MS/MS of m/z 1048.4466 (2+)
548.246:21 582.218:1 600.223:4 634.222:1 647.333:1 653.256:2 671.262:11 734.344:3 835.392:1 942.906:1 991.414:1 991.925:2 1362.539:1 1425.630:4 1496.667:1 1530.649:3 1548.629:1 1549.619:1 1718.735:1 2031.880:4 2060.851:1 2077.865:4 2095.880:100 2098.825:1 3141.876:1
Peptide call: NPDGSEAPWC(cam)FTSVPEM(ox)R
Reliability: 0.90
Precursor error: +0.5 ppm | Matched intensity: 90% | Backbone bonds with an ion: 7 of 17 | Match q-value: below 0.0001 | Residues the ladder does not order: D3-E6, P8-F11, S13-V14, P15-R18
Peak annotations: 548.246 = y4+, 734.344 = y6+, 835.392 = y7+, 1425.630 = y11+, 1496.667 = y12+, 942.906 = y16++, 991.414 = y17++, 600.223 = b6+, 671.262 = b7+, 1362.539 = b12+, 1548.629 = b14+, 582.218 = b6-H2O+, 653.256 = b7-H2O+, 1530.649 = b14-H2O+, 2095.880 = prec+, 991.925 = y17++ M+1

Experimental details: Cleavage enzyme: trypsin. Mass spectrometer: timsTOF Pro.